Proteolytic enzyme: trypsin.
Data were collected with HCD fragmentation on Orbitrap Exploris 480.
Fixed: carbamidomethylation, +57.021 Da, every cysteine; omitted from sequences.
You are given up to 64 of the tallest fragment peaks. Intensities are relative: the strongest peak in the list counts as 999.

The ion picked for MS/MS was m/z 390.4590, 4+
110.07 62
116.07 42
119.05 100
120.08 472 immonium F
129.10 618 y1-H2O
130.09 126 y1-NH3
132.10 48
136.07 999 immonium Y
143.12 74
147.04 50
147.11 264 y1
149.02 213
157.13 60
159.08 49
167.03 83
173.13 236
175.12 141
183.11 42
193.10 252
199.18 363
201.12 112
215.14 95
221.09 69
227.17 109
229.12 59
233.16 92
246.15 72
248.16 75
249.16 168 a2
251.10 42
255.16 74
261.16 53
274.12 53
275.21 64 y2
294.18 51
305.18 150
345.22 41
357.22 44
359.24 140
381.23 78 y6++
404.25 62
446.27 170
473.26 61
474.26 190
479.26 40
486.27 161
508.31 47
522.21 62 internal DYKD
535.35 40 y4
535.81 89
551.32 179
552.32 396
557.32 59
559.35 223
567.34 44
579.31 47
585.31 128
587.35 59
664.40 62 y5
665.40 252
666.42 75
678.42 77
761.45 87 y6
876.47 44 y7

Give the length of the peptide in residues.
Residues: 12.

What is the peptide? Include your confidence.
  YIDYKDPEFLKK	very strong, 99%

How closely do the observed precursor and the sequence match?
The expected m/z is 390.4593, making the error -0.6 ppm.

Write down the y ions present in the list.
y1, y2, y4, y5, y6 and y7.